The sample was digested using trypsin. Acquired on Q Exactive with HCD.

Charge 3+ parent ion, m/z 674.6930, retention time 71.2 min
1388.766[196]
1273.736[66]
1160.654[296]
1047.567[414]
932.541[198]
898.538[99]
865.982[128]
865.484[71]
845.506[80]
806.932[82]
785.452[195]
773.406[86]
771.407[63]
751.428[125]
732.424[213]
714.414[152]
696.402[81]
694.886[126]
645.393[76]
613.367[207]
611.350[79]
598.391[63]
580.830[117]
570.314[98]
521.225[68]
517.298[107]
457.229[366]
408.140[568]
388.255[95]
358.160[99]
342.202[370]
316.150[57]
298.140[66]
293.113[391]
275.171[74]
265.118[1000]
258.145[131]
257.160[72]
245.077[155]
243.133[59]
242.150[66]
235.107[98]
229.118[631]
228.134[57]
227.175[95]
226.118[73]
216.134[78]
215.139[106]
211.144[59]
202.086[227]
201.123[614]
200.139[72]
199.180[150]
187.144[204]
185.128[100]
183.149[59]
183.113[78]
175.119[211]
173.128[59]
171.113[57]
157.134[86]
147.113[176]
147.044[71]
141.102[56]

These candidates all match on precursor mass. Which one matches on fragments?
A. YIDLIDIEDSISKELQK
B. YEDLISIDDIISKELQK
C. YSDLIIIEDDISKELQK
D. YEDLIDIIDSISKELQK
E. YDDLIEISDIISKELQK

Best fit: D
Matched b and y ions per candidate: 9 for A, 14 for B, 7 for C, 19 for D and 10 for E.

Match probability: 0.99
Assigned peaks: a_2 (265.118); int. DL (229.118); int. SI (201.123); b_3 (408.140); y_9 (1047.567); b_2 (293.113); int. DLI (342.202); int. DLID (457.229); y_10 (1160.654); y_6 (732.424); y_8 (932.541); y_12 (1388.766); y_1 (147.113); int. ED (245.077); y_6-H2O (714.414); int. LI-CO (199.180); y_2-NH3 (258.145); y_15²⁺ isotope (865.982); y_12²⁺ (694.886); y_13²⁺ (751.428); y_10²⁺ (580.830); y_4 (517.298); int. EL-CO (215.139); int. EDL (358.160); y_3 (388.255); int. LI (227.175); y_7 (845.506); int. SK (216.134); int. SI-H2O (183.113); y_5 (645.393); y_2 (275.171); y_2-H2O (257.160); y_15²⁺ (865.484); b_4 (521.225); int. LQ (242.150); y_11 (1273.736); int. IDS-H2O (298.140); int. EL (243.133); int. SI-CO (173.128); int. IDS (316.150)